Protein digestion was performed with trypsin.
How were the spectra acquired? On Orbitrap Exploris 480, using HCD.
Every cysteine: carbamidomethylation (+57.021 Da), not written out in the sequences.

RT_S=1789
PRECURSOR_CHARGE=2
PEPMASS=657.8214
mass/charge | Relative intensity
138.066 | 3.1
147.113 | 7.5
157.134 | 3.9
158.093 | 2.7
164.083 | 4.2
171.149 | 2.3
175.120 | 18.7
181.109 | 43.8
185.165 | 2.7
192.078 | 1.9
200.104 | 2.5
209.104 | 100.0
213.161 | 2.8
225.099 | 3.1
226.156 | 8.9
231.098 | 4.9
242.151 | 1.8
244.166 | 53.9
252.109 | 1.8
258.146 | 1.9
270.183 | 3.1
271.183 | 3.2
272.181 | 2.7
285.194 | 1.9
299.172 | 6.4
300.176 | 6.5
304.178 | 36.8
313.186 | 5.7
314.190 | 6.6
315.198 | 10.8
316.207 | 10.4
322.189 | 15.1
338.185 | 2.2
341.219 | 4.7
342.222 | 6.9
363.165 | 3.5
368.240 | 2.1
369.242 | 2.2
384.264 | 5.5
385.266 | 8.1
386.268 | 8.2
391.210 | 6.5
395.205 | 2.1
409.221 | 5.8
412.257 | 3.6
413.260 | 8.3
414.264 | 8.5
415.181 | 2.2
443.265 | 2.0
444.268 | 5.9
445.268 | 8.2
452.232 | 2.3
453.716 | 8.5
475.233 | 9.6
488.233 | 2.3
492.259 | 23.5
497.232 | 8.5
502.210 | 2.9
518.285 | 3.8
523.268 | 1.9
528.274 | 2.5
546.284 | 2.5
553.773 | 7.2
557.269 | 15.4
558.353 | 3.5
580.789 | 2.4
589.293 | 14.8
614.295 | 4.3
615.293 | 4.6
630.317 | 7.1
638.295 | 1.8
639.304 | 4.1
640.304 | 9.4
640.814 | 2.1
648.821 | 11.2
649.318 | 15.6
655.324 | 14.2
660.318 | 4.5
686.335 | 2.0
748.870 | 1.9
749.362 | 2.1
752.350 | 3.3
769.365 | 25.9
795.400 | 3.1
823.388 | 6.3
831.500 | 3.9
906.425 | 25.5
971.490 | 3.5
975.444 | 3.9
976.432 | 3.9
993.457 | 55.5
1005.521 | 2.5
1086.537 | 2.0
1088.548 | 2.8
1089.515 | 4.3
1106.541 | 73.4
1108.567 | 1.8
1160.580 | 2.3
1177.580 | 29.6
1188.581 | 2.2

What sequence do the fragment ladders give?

Precursor: m/z 657.8214; charge: 2+; neutral mass: 1313.628 Da.

Reading from the C-terminal end, the y series starts at water plus a proton (19.018):
y1 175.120: +156.102 = R
y2 338.185: +163.065 = Y
y3 395.205: +57.020 = G
y4 492.259: +97.054 = P
y5 655.324: +163.065 = Y
y6 769.365: +114.041 = N
y7 906.425: +137.060 = H
y8 993.457: +87.032 = S
y9 1106.541: +113.084 = L/I
y10 1177.580: +71.039 = A
Step from the last y ion to MH+: 137.06 = H

b series | from N-terminus | start H+ (1.007):
b2 209.104: +208.097 = perhaps A + H (order unknown)
b3 322.189: +113.085 = L/I
b4 409.221: +87.032 = S
b5 546.284: +137.063 = H
b6 660.318: +114.034 = N
b7 823.388: +163.070 = Y

Matched peptide: HALSHNYPGYR. Calculated mass: 1313.627 Da. Telling L from I takes more than these masses.

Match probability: 0.99
Peak identities: b2 209.10 | y9 1106.54 | y8 993.46 | a2 181.11 | b3-H2O 304.18 | y10 1177.58 | y6 769.37 | y7 906.43 | y4 492.26 | y1 175.12 | parent-H2O 2+ M+1 649.32 | b3 322.19 | y10 2+ 589.29 | y5 655.32 | parent-H2O 2+ 648.82 | y4-NH3 475.23 | y8 2+ 497.23 | y7 2+ 453.72 | y9 2+ 553.77 | b4-H2O 391.21 | b7 823.39 | b4 409.22 | b6 660.32 | y9-NH3 1089.52 | y8-NH3 976.43 | y8-H2O 975.44 | a5 518.29 | int SH 225.10 | y1-NH3 158.09 | b5-H2O 528.27 | b5 546.28 | y2 338.19 | y3 395.21 | int HN 252.11 | y5-NH3 638.30